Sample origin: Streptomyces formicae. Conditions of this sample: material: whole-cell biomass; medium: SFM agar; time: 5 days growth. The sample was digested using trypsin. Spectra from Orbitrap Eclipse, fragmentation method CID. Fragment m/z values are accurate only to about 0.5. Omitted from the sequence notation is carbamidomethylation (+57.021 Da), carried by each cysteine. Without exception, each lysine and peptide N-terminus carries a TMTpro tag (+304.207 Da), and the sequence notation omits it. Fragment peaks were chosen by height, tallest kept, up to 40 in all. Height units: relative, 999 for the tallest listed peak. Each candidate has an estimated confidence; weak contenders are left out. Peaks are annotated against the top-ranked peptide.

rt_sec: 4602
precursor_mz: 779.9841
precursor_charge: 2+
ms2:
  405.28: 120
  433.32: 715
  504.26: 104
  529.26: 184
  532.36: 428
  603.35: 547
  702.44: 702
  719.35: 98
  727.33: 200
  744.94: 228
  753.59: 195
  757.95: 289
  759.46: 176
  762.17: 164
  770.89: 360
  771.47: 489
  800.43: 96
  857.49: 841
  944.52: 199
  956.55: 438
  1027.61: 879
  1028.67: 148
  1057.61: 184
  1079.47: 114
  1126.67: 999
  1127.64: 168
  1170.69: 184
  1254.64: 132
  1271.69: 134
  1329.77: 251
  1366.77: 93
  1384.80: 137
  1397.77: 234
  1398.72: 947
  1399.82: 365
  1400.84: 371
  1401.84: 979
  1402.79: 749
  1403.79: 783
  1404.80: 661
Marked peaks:
800.43	y7
857.49	y8 +G
956.55	y9 +V
1027.61	y10 +A
1126.67	y11 +V
433.32	b1 +Q
532.36	b2 +V
603.35	b3 +A
702.44	b4 +V
759.46	b5 +G
944.52	b7 +GQ
1057.61	b8 +L
1170.69	b9 +L
1271.69	b10 +T
1384.80	b11 +L
1254.64	b10-NH3
1366.77	b11-H2O
405.28	a1
504.26	a2
770.89	prec-H2O++
1028.67	y10 iso1
1127.64	y11 iso1
Suggested sequence: QVAVGGQLLTLR (high)
Molecular formula: C63[13C]7H124N18[15N]2O19
Theoretical neutral mass: 1557.9527 Da
Share of listed intensity explained: 52%
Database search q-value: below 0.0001
Protein: Dihydrofolate synthase/folylpolyglutamate synthase (KY5_2728c, A0A291Q898)
Precursor neutral mass: 1557.954 Da